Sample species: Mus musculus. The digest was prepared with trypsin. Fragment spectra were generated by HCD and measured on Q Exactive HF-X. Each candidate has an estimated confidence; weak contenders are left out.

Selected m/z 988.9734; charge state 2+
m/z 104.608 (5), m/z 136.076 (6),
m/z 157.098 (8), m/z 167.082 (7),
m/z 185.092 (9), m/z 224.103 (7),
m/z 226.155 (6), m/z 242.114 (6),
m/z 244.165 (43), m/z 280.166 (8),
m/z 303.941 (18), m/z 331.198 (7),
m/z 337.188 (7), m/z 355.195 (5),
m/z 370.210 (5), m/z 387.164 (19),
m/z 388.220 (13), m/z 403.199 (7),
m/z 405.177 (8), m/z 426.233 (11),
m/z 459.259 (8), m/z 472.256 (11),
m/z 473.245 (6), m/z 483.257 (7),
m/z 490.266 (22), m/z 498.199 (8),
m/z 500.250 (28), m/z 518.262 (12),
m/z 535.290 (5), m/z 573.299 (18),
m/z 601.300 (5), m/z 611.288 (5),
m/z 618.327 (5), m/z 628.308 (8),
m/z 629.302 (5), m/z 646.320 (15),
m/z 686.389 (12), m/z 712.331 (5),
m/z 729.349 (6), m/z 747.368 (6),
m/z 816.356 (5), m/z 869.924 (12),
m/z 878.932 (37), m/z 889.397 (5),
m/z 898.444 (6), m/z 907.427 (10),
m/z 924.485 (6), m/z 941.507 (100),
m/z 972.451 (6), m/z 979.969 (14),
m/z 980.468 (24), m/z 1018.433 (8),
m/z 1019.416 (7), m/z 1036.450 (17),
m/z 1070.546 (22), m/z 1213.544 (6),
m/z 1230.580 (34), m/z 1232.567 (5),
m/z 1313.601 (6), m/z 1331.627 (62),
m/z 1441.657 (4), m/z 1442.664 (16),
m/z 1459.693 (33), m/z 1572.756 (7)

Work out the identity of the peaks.
244.165 (y2) | 331.198 (y3) | 388.220 (y4) | 459.259 (y5) | 573.299 (y6) | 686.389 (y7) | 941.507 (y10) | 1070.546 (y11) | 1230.580 (y12) | 1331.627 (y13) | 1459.693 (y14) | 878.932 (y17(2+)) | 405.177 (b4) | 518.262 (b5) | 646.320 (b6) | 747.368 (b7) | 1036.450 (b9) | 226.155 (y2-18) | 370.210 (y4-18) | 924.485 (y10-17) | 1213.544 (y12-17) | 1442.664 (y14-17) | 869.924 (y17-18(2+)) | 898.444 (y18-18(2+)) | 387.164 (b4-18) | 500.250 (b5-18) | 628.308 (b6-18) | 1018.433 (b9-18) | 1019.416 (b9-17) | 490.266 (a5) | 618.327 (a6) | 979.969 (p-18(2+)) | 980.468 (p-17(2+)) | 157.098 (int. PS-28) | 167.082 (int. PS-18) | 185.092 (int. PS) | 224.103 (int. GPS-18) | 242.114 (int. GPS) | 355.195 (int. GPSL) | 426.233 (int. PSLQ) | 483.257 (int. PGTLN) | 136.076 (Y immonium)

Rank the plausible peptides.
YGPSLQTC(+57.02)EPGTLNAGSPK
Confidence: almost certain
Not ruled out: -

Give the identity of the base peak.
m/z: 941.507 | Ion: y10 | Description: the last 10 residues (PGTLNAGSPK), charge 1+